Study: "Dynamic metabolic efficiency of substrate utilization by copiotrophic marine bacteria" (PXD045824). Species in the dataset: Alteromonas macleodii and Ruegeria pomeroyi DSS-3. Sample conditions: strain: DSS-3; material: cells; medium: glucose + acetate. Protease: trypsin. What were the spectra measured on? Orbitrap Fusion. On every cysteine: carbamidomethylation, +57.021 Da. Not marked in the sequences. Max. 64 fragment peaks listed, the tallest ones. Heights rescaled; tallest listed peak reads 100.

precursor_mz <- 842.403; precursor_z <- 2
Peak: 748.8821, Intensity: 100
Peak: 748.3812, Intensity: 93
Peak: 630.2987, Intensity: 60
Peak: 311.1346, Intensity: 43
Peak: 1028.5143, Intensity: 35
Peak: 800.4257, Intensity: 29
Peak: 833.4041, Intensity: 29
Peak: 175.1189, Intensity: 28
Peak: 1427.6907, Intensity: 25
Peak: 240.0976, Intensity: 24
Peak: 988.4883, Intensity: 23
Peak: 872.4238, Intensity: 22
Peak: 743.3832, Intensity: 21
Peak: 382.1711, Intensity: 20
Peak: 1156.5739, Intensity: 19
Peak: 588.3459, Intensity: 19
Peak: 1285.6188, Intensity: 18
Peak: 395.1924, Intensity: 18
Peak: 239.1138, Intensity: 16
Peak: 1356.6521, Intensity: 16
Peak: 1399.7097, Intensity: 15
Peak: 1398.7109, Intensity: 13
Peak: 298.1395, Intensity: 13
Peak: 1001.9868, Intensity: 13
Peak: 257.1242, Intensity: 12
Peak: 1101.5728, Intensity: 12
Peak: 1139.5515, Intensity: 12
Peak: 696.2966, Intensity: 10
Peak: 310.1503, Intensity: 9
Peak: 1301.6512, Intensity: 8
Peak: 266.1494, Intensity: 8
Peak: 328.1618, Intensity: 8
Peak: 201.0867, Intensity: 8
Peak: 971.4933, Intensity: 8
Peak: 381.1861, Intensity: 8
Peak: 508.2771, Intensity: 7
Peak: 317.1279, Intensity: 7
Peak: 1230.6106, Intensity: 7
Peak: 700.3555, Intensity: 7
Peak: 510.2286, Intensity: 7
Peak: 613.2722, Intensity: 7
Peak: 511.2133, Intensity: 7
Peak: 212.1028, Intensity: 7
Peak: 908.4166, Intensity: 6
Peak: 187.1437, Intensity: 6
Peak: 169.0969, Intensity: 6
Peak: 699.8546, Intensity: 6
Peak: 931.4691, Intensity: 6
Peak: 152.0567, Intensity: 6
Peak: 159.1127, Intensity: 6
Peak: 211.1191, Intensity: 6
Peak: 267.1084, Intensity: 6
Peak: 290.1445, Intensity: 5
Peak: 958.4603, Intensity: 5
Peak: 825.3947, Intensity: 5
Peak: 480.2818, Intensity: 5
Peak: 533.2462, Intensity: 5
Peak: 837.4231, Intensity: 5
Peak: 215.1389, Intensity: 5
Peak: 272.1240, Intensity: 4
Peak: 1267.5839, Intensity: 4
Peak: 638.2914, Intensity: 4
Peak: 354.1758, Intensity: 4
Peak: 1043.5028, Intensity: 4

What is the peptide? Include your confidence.
- QQAAEQGVELPGWDR (high)

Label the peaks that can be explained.
175.1189 [y1]; 201.0867 [internal-AE]; 239.1138 [b2-H2O]; 240.0976 [b2-NH3]; 257.1242 [b2]; 272.1240 [internal-AAE]; 290.1445 [y2]; 310.1503 [b3-H2O]; 311.1346 [b3-NH3]; 328.1618 [b3]; 381.1861 [b4-H2O]; 382.1711 [b4-NH3]; 510.2286 [b5-H2O]; 511.2133 [b5-NH3]; 533.2462 [y4]; 613.2722 [y5-NH3]; 630.2987 [y5]; 638.2914 [b6-H2O]; 696.2966 [b7-NH3]; 743.3832 [y6]; 833.4041 [p-H2O^2+]; 872.4238 [y7]; 971.4933 [y8]; 1028.5143 [y9]; 1139.5515 [y10-NH3]; 1156.5739 [y10]; 1285.6188 [y11]; 1356.6521 [y12]; 1427.6907 [y13]
Likely co-fragmented peptide: SVPPAELGMPDQALTR (2+, m/z 841.43): 588.3459 [y5]; 800.4257 [y7]; 931.4691 [y8]; 988.4883 [y9]; 1101.5728 [y10]; 1230.6106 [y11]; 1301.6512 [y12]; 1398.7109 [y13]